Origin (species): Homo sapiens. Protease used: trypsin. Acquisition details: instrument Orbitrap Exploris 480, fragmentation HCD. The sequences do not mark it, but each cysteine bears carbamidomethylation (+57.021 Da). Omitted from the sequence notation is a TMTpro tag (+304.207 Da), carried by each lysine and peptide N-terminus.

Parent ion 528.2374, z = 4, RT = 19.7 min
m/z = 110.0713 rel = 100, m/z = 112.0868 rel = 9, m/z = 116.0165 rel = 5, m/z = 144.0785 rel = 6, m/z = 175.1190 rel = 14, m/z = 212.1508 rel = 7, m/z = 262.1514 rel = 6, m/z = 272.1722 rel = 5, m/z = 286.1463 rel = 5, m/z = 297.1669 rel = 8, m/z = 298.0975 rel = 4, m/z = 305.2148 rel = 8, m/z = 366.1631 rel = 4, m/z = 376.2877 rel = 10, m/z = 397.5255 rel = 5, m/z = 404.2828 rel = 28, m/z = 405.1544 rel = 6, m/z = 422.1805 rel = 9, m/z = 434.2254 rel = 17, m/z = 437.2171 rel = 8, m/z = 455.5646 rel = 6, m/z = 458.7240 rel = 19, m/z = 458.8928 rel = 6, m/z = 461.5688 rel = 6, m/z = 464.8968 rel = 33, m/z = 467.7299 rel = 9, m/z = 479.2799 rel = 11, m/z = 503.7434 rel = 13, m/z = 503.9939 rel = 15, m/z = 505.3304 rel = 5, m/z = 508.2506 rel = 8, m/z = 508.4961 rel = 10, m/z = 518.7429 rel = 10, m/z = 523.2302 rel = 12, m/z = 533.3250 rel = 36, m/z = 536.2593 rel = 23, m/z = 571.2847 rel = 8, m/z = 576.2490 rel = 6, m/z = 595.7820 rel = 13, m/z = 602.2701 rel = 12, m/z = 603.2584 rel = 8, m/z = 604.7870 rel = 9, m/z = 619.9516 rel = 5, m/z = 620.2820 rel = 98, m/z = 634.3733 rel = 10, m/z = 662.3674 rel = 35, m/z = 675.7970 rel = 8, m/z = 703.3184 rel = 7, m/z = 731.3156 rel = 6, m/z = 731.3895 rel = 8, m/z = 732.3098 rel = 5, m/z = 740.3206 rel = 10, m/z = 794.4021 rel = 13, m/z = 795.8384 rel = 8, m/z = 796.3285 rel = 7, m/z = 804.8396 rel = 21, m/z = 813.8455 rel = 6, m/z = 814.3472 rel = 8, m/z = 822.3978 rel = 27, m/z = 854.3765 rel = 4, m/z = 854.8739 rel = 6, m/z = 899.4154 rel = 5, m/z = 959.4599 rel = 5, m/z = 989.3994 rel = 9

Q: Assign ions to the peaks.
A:
- imm(H), 110.0713
- imm(R-NH3), 112.0868
- y1, 175.1190
- y2, 262.1514
- internal CH, 298.0975
- whole tag, 305.2148
- a1, 376.2877
- b1, 404.2828
- y3-NH3, 405.1544
- y3, 422.1805
- b8+++, 437.2171
- y8-H3PO4++, 458.7240
- p-H3PO4++++, 503.7434
- p-H3PO4++++ isotope, 503.9939
- a2, 505.3304
- y4, 523.2302
- b2, 533.3250
- y10-H3PO4++, 595.7820
- y5-H2O, 602.2701
- y5-NH3, 603.2584
- y5, 620.2820
- a3, 634.3733
- b3, 662.3674
- y11-H3PO4++, 675.7970
- y6-H3PO4, 703.3184
- y12-H3PO4++, 740.3206
- a4, 794.4021
- y13-H3PO4++, 804.8396
- b4, 822.3978
- b5, 959.4599

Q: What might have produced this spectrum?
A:
#1 VEECHHGRT(ph)PTCSR (secure)

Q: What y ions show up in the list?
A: y1, y2, y3, y4 and y5.

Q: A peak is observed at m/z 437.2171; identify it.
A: The peak at m/z 437.2171 belongs to b8+++, i.e. the first 8 residues (VEECHHGR), charge 3+.

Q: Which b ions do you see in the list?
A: b1, b2, b3, b4, b5 and b8.

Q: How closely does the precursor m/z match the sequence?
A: Taking 528.2374 as the calculated m/z, the error equals 0.0 ppm.